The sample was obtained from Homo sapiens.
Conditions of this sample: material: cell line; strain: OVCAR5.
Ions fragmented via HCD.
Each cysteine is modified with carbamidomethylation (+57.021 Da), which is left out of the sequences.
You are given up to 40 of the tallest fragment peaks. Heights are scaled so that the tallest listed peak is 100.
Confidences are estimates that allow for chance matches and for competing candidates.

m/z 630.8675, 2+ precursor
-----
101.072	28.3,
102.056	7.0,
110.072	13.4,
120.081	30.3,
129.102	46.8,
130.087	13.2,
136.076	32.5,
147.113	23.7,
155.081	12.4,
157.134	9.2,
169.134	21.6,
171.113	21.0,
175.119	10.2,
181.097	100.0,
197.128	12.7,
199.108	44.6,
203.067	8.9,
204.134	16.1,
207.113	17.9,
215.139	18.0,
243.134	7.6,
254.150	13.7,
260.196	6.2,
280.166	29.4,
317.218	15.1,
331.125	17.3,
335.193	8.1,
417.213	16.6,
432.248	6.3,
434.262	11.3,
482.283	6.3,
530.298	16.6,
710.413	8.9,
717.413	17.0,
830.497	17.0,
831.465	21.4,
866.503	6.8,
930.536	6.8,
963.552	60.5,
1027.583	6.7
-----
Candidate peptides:
1. PTVPGVYIVSTK, probability 0.99
Elemental formula: C59H97N13O17
Calculated mass: 1259.7125 Da
Error: +6.3 ppm
Bonds covered: 7 of 11
From protein: Filamin-B (FLNB, O75369)
Location: 2063-2074
Protein's organism: Homo sapiens
Observed mass: 1259.720 Da
Fragment matches:
129.102 y1-H2O
130.087 y1-NH3
136.076 Y immonium
147.113 y1
155.081 internal-PG
169.134 internal-VP-CO
171.113 a2
181.097 b2-H2O
197.128 internal-VP
199.108 b2
254.150 internal-VPG
280.166 b3-H2O
335.193 y3
417.213 internal-PGVY
434.262 y4
482.283 y9 2+
530.298 internal-PGVYI
710.413 y6
866.503 y8
963.552 y9